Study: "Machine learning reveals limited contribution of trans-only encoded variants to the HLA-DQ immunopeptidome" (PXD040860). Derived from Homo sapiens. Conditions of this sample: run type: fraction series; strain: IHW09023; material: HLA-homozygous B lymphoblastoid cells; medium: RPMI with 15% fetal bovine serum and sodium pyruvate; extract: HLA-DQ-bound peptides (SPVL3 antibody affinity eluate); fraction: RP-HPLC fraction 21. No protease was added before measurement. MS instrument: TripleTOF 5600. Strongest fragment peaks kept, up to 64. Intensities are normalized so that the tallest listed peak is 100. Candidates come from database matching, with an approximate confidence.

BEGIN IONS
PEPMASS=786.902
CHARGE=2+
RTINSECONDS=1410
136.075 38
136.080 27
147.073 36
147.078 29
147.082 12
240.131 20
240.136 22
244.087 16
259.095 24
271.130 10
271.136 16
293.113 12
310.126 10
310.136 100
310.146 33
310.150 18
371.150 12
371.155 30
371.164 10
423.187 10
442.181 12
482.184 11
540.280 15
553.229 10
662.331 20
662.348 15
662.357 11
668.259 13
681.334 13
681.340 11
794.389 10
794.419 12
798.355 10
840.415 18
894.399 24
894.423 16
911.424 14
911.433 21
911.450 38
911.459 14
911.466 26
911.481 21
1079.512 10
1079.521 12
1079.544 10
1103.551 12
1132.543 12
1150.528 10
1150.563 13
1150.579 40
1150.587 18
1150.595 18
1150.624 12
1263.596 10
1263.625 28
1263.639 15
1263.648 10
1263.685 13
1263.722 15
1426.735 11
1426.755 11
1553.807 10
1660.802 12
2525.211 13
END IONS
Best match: ILNEPSADAPAALYQ 99%
Monoisotopic mass: 1571.7831 Da
Matched intensity: 36%
Bonds covered: 7 of 14
Source protein: Integral membrane protein 2B (ITM2B, Q9Y287)
Species: Homo sapiens
Measured neutral mass: 1571.789 Da
Annotated peaks:
imm(Y) 136.075
y1 147.078
internal-APA 240.136
y2-17 293.113
y2 310.136
internal-PSAD 371.155
y6 662.348
b8 840.415
b9-17 894.423
b9 911.450
b11 1079.544
y11 1103.551
b12-18 1132.543
b12 1150.579
b13 1263.648
b14 1426.735